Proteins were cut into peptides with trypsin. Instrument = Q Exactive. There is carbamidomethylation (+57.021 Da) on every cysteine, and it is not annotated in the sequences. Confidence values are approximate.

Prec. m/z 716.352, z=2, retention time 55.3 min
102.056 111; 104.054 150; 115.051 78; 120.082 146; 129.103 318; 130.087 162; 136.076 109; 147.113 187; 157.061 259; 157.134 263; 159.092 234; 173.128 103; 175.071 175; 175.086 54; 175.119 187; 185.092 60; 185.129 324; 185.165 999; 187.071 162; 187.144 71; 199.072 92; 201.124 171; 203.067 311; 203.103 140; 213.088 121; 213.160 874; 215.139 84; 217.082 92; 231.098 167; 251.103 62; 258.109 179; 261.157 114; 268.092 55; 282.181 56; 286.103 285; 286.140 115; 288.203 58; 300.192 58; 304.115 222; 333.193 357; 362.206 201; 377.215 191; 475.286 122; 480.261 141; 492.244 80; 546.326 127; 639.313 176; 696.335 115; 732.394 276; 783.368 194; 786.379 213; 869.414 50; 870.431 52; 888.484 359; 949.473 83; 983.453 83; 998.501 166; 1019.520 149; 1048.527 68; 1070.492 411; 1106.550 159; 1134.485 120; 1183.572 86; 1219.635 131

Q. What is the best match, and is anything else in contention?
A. IAISNM[Oxidation]FFDTTR, 99%

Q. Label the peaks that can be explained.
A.
175.12 y1+
377.22 y3+
492.24 y4+
639.31 y5+
786.38 y6+
1134.49 y9+
185.13 b2+
869.41 y7-CH4SO+
1070.49 y9-CH4SO+
1183.57 y10-CH4SO+
157.13 a2+
104.05 imm. M
120.08 imm. F
Likely interfering peptide: IVLSMGVGEALTNK, 2+, precursor 716.40. Ions: y1+ 147.11, b2+ 213.16, y2+ 261.16, y3+ 362.21, y4+ 475.29, y5+ 546.33, y7+ 732.39, y9+ 888.48, y10+ 1019.52, y11+ 1106.55, y12+ 1219.64